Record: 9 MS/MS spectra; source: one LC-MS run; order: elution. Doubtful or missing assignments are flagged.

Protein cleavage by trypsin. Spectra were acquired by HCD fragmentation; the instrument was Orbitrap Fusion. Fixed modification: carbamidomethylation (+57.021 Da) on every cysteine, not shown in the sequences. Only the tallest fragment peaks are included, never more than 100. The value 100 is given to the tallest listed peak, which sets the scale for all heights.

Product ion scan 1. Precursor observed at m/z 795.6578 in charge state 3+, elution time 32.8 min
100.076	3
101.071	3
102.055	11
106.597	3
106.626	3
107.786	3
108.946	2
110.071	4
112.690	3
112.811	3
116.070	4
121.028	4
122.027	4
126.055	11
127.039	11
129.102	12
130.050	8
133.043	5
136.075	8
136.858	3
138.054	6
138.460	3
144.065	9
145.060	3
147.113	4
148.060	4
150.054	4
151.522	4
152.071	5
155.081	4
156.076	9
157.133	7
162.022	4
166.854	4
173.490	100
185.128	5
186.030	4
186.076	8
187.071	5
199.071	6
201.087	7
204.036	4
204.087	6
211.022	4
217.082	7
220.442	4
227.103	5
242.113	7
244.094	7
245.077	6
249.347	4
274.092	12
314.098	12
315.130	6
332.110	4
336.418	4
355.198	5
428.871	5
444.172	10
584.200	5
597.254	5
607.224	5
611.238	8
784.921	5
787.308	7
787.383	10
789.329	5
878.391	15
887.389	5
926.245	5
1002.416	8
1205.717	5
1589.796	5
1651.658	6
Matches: unknown

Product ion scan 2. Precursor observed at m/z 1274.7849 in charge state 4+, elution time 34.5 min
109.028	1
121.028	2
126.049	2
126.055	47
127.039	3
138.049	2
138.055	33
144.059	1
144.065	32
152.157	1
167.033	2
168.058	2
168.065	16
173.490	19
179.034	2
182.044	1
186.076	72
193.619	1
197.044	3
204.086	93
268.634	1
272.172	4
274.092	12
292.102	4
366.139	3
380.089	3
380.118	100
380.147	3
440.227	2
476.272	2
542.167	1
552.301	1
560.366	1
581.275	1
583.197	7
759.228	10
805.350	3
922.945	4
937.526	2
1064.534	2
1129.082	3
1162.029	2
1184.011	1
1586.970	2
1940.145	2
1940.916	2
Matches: unassigned

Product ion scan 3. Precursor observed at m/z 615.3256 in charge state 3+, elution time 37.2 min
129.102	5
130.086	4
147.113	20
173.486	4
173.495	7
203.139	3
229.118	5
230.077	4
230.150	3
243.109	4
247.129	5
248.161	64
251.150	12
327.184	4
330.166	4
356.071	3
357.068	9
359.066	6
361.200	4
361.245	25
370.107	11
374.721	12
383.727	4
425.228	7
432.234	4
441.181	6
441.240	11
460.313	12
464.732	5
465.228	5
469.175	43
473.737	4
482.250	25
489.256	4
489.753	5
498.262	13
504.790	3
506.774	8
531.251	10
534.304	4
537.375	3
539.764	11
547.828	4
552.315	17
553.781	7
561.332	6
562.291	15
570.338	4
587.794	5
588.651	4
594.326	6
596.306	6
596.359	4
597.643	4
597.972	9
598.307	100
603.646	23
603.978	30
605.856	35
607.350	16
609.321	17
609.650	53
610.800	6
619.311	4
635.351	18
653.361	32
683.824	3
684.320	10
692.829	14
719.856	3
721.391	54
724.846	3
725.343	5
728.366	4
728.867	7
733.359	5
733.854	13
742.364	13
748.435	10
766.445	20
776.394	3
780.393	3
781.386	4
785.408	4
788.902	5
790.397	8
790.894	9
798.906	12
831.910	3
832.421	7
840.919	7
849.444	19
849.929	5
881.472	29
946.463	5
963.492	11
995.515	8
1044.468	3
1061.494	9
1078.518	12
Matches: {"IHSTLTLDNQNM[+15.9949]VITK": "98%"}
Cleavages seen: 12 of 15
What each peak is:
129.102 y1-H2O
130.086 y1-NH3
147.113 y1
229.118 LD internal
230.077 DN internal
230.150 y2-H2O
243.109 NQ internal
248.161 y2
251.150 b2
327.184 b6^2
330.166 TLD internal
361.200 y6^2
361.245 y3
374.721 b7-H2O^2
383.727 b7^2
425.228 y7^2
432.234 b8-H2O^2
441.240 b8^2
460.313 y4
473.737 y8-NH3^2
482.250 y8^2
489.256 b9-H2O^2
489.753 b9-NH3^2
498.262 b9^2
531.251 y9-NH3^2
534.304 b5-H2O
539.764 y9^2
552.315 b5
553.781 b10-NH3^2
562.291 b10^2
587.794 y10-NH3^2
596.306 y10^2
607.350 y5
609.321 parent-H2O^3
609.650 parent-NH3^3
610.800 b11-NH3^2
619.311 b11^2
635.351 b6-H2O
653.361 b6
683.824 b12-H2O^2
684.320 b12-NH3^2
692.829 b12^2
721.391 y6
733.359 b13-H2O^2
733.854 b13-NH3^2
742.364 b13^2
748.435 b7-H2O
766.445 b7
788.902 y14-NH3^2
790.397 b14-NH3^2
790.894 b14-NH3^2 isotope
798.906 b14^2
832.421 y7-NH3
840.919 b15-NH3^2
849.444 y7
881.472 b8
946.463 y8-NH3
963.492 y8
995.515 b9
1061.494 y9-NH3
1078.518 y9

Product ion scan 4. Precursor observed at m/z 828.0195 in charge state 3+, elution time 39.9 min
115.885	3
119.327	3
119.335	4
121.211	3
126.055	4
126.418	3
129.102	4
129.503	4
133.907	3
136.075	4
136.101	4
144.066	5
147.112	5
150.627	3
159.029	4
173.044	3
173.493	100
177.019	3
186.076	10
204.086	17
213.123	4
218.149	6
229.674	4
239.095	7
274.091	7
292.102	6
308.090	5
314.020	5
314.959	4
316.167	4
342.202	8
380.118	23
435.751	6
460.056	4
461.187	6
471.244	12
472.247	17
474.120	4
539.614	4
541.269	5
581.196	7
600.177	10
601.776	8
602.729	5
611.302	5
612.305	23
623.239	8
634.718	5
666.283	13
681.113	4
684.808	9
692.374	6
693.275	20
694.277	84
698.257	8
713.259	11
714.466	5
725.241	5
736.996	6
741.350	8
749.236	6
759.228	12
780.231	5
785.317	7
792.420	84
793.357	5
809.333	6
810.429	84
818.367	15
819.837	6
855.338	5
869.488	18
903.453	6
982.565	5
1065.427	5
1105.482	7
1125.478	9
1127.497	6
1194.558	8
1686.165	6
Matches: unknown

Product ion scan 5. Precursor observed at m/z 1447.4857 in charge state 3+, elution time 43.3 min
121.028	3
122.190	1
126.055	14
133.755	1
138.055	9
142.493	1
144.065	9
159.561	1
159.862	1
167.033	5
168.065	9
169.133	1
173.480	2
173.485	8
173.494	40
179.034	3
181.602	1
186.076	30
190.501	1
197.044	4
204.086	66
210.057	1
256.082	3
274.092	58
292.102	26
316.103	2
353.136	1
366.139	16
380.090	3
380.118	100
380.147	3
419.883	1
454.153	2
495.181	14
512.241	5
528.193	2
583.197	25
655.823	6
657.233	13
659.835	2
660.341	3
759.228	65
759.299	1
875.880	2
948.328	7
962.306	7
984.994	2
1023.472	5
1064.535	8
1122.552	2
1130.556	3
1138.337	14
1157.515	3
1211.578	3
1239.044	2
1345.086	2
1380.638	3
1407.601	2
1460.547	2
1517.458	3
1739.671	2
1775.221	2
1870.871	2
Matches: unknown

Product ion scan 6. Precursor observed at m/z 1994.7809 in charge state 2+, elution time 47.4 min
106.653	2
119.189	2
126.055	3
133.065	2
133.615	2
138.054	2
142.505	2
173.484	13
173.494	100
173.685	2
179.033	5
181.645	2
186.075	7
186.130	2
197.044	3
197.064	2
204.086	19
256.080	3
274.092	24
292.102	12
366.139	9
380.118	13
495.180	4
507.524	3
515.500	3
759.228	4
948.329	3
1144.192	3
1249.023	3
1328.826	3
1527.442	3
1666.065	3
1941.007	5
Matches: no confident match

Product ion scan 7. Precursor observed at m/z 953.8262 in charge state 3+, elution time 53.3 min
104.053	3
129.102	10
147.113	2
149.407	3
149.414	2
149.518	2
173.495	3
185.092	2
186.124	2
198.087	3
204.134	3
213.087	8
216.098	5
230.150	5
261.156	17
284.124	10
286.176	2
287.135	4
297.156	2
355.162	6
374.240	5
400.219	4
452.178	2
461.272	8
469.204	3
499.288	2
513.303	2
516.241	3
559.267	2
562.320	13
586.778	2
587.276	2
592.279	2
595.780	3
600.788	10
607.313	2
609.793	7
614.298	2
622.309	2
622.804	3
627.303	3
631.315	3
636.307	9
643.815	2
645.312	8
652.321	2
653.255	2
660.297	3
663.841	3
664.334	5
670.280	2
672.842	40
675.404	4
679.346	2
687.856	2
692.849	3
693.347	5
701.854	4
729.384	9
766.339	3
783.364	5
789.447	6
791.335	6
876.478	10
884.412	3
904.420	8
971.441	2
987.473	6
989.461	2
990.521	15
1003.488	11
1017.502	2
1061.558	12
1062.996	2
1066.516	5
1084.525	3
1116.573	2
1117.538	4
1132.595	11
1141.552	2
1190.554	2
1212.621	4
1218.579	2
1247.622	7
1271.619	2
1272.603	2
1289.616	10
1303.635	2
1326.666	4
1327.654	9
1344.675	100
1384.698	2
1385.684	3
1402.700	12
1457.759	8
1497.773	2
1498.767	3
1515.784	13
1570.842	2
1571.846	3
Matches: {"TKNGDSGMLVNTALLPDAANSNITSIGGK": "99%"}
Cleavages seen: 24 of 28
What each peak is:
104.053 M immonium
129.102 y1-H2O
147.113 y1
185.092 PD-CO internal
186.124 y2-H2O
198.087 NT-H2O internal
204.134 y2
213.087 PD internal
216.098 NT internal
230.150 b2
261.156 y3
284.124 PDA internal
286.176 TAL internal
287.135 NTA internal
355.162 PDAA internal
374.240 y4
400.219 NTAL internal
461.272 y5
469.204 PDAAN internal
516.241 b5
559.267 b11^2
562.320 y6
600.788 b12-H2O^2
609.793 b12^2
636.307 b13-H2O^2
645.312 b13^2
660.297 b7
663.841 y14-H2O^2
664.334 y14-NH3^2
672.842 y14^2
675.404 y7
692.849 b14-H2O^2
693.347 b14-NH3^2
701.854 b14^2
729.384 y15^2
789.447 y8
791.335 b8
876.478 y9
904.420 b9
990.521 y10
1003.488 b10
1061.558 y11
1084.525 b22-NH3^2
1117.538 b11
1132.595 y12
1218.579 b12
1247.622 y13
1289.616 b13
1326.666 y14-H2O
1327.654 y14-NH3
1344.675 y14
1384.698 b14-H2O
1385.684 b14-NH3
1402.700 b14
1457.759 y15
1497.773 b15-H2O
1498.767 b15-NH3
1515.784 b15
1570.842 y16
1571.846 y16 isotope

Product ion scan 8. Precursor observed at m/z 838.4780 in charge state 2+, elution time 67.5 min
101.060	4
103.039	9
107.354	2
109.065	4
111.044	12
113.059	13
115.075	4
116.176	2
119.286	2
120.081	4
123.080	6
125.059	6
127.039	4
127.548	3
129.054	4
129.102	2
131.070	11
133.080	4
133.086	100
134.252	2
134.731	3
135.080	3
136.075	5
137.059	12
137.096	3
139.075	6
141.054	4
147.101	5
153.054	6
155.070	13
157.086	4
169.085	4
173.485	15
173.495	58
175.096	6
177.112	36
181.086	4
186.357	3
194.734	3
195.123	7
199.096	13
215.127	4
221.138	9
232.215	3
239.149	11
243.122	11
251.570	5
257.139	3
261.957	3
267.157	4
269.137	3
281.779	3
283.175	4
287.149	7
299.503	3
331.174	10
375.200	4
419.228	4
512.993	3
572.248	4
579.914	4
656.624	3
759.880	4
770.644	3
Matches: none found

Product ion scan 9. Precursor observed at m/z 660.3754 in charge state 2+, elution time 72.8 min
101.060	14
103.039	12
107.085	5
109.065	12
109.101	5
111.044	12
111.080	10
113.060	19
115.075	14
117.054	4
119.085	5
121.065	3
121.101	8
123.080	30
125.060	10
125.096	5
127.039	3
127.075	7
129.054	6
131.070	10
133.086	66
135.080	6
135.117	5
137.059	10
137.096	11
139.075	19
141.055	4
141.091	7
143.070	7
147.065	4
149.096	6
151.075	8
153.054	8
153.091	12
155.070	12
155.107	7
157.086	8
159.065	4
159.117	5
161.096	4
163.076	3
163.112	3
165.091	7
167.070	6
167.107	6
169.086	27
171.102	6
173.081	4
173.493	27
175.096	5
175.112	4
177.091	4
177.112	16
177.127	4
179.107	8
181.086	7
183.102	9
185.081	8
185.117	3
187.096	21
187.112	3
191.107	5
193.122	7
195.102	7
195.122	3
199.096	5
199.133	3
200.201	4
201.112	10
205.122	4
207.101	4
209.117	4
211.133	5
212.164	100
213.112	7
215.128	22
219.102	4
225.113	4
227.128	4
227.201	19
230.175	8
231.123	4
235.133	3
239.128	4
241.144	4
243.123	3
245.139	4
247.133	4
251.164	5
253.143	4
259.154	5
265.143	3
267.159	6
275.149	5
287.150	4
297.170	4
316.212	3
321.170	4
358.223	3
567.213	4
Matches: unknown